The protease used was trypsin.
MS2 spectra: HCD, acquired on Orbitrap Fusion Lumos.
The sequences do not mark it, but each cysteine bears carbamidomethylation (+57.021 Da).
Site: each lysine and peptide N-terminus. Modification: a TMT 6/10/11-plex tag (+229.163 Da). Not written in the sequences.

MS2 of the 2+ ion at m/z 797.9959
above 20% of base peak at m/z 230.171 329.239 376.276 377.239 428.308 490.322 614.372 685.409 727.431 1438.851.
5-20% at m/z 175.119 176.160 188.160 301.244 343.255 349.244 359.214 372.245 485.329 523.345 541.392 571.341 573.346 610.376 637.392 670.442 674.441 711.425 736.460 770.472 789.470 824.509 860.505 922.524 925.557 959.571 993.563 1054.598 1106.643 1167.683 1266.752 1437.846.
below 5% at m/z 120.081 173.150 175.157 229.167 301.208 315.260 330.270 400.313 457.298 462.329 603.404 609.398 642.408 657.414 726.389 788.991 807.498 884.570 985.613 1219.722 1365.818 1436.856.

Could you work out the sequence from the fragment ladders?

Precursor m/z = 797.9959, charge = 2+, neutral mass = 1593.977 Da.

Reading the y ions from the C-terminus, with water plus a proton (19.018) as the start:
y1 376.276: +357.258 = K(+229.16)
y2 523.345: +147.069 = F
y3 610.376: +87.031 = S
y4 711.425: +101.049 = T
y5 824.509: +113.084 = L/I
y6 925.557: +101.048 = T
y7 1054.598: +129.041 = E
y8 1167.683: +113.085 = L/I
y9 1266.752: +99.069 = V
Gap between the last y ion and the whole peptide (MH+): 328.23 = V with the terminal +229.16

The b series goes from the N-terminus, and its starting value is a proton (1.007):
b1 329.239: +328.232 = V with the terminal +229.16
b2 428.308: +99.069 = V
b3 541.392: +113.084 = L/I
b? 884.570: +343.178 = a gap, left open
b? 985.613: +101.043 = T
b? 1219.722: +234.109 = a gap that could be A + Y, or F + S, or H + P
The whole peptide (MH+ - H2O) lies 357.25 above the last b ion, matching K(+229.16)

VVLETLTSFK matches; calculated mass 1593.975 Da. The ladders do not distinguish L from I.

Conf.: 0.99
What each peak is: 120.081 [imm. F], 230.171 [cleaved tag], 301.244 [a1], 329.239 [b1], 376.276 [y1], 400.313 [a2], 428.308 [b2], 523.345 [y2], 541.392 [b3], 610.376 [y3], 711.425 [y4], 788.991 [parent-H2O++], 824.509 [y5], 884.570 [b6], 925.557 [y6], 985.613 [b7], 1054.598 [y7], 1167.683 [y8], 1219.722 [b9], 1266.752 [y9]